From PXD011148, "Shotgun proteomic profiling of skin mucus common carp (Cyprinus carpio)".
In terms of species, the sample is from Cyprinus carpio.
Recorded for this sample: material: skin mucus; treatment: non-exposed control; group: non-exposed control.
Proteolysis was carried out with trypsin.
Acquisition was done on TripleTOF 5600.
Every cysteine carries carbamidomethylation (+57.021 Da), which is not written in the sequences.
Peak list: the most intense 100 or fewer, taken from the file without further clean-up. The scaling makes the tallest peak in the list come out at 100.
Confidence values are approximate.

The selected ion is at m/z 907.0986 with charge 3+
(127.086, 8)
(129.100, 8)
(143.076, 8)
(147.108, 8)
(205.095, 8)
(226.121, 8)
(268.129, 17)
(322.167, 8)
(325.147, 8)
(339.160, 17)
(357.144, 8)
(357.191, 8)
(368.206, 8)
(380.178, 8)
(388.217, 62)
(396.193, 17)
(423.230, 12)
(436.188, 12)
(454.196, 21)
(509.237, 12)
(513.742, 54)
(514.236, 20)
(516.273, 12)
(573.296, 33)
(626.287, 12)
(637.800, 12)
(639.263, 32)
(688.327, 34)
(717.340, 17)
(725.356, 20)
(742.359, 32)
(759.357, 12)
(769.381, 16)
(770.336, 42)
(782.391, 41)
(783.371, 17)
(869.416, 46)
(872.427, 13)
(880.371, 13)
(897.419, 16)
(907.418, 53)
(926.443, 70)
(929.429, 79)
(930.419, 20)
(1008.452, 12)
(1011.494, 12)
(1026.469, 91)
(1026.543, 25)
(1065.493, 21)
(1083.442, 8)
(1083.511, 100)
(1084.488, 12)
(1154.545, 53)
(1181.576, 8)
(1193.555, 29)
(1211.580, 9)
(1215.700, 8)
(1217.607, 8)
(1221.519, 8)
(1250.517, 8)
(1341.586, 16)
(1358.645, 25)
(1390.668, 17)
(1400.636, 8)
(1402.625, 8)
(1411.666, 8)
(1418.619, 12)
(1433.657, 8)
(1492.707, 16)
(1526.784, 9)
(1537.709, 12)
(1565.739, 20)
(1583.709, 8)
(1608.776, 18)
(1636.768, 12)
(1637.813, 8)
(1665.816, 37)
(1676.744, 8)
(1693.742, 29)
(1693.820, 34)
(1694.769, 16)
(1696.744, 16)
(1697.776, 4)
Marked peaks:
| m/z | ion |
|---|---|
| 322.167 | y6 2+ |
| 926.443 | y9 +PGE |
| 1154.545 | y11 +DL |
| 129.100 | b2 2+ +KK |
| 357.191 | b6 2+ |
| 1565.739 | b14 |
| 783.371 | b14 2+ |
| 897.419 | b16 2+ +DL |
| 626.287 | y6-NH3 |
| 688.327 | y13-NH3 2+ |
| 1065.493 | b20-H2O 2+ |
Proposed sequence: KKHMTSGTEVNNHTDLPGEAPDGQR
Match confidence: 0.60
Could also be: none found
Neutral mass: 2718.274 Da